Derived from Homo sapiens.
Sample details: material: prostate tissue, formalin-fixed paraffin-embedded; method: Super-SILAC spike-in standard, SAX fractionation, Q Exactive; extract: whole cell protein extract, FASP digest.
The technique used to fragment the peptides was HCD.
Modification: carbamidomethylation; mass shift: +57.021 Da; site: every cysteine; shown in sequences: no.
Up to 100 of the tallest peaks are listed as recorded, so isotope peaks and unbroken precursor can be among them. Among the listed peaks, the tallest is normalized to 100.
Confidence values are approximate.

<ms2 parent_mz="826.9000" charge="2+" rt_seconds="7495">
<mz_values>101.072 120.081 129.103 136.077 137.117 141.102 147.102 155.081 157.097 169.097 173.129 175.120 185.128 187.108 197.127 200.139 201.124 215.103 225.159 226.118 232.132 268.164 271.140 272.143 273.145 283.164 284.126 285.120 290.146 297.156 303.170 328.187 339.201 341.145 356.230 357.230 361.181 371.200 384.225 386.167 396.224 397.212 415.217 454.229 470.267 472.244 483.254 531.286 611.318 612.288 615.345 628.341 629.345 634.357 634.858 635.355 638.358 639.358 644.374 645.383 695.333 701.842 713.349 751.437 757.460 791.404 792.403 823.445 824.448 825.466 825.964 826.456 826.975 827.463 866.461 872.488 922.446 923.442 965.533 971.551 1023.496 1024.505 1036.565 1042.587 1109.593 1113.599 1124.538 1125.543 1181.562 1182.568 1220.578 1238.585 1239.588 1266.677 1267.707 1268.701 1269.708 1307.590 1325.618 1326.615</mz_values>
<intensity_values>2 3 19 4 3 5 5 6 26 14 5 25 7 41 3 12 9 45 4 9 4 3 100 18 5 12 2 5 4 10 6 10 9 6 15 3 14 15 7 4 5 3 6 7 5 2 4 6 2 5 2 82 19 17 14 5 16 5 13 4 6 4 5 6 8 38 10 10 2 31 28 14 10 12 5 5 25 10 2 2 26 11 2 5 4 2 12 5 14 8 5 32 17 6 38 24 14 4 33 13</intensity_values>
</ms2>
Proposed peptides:
* N[+0.9840]VLSGGTTMYPGIADR (very strong)
Theoretical neutral mass: 1651.7876 Da; Bonds covered: 13 of 15; Precursor neutral mass: 1651.785 Da; Stretches of unproven order: N1-V2, G12-I13
Annotated peaks: y1 at 175.120, y2 at 290.146, y3 at 361.181, y5 at 531.286, y6 at 628.341, y7 at 791.404, y8 at 922.446, y9 at 1023.496, y10 at 1124.538, y11 at 1181.562, y12 at 1238.585, y13 at 1325.618, b2 at 215.103, b3 at 328.187, b4 at 415.217, b5 at 472.244, y6-17 at 611.318, y12-18 at 1220.578, b4-18 at 397.212, b5-18 at 454.229, b8-18 at 713.349, a2 at 187.108, int(PG) at 155.081, int(LS-28) at 173.129, int(IA) at 185.128, int(LS) at 201.124, int(PGI) at 268.164, int(PGIA) at 339.201, imm. Y at 136.077, y6 M+1 at 629.345, y7 M+1 at 792.403, y8 M+1 at 923.442, y9 M+1 at 1024.505, y10 M+1 at 1125.543, y11 M+1 at 1182.568, y12 M+1 at 1239.588, y13 M+1 at 1326.615